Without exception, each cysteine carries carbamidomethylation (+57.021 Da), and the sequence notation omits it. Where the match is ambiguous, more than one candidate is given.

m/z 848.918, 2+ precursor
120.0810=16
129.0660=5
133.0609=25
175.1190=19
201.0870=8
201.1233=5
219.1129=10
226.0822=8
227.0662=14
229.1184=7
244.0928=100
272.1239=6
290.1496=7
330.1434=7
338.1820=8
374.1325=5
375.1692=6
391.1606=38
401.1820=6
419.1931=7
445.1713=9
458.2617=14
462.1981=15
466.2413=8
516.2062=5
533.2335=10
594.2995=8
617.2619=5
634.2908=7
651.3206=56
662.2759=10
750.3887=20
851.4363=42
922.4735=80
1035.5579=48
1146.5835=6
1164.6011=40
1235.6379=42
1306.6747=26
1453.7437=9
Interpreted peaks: y1 +R 175.1190 | y2 +Y 338.1820 | y3 +Q 466.2413 | y4 +Q 594.2995 | y5 +G 651.3206 | y6 +V 750.3887 | y7 +T 851.4363 | y8 +A 922.4735 | y9 +I 1035.5579 | y10 +E 1164.6011 | y11 +A 1235.6379 | y12 +A 1306.6747 | y13 +F 1453.7437 | b2 +DQ 244.0928 | b3 +F 391.1606 | b4 +A 462.1981 | b5 +A 533.2335 | b6 +E 662.2759 | y5-NH3 634.2908 | y10-H2O 1146.5835 | b2-H2O 226.0822 | b2-NH3 227.0662 | b3-NH3 374.1325 | b4-NH3 445.1713 | b5-NH3 516.2062 | internal AE 201.0870 | internal TV 201.1233 | internal FA 219.1129 | internal AAE 272.1239 | internal FAA 290.1496 | internal FAAE 419.1931 | F immonium 120.0810
Leading candidate: DQFAAEIATVGQQYR, 0.99
PTMs: none
Elemental formula: C74H113N21O25
Calculated monoisotopic mass: 1695.8216 Da
Intensity explained: 90%
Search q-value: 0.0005
From protein: Aspartate--tRNA ligase, cytoplasmic (LOC118279989, A0A9R0E3J0)
Protein positions: 353-367
Organism: Spodoptera frugiperda
Observed mass: 1695.821 Da
Order taken from the database: D1-Q2

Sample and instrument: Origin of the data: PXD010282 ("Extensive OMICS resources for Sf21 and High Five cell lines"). Species in the dataset: Spodoptera frugiperda and Trichoplusia ni. Recorded for this sample: strain: Sf21; material: cells; extract: tryptic peptides, high pH reversed-phase prefractionated; method: MaxQuant Andromeda peak list, HCD FTMS. For digestion, trypsin was used. Where isotope peaks gave a fragment's charge, it was converted to its singly charged m/z.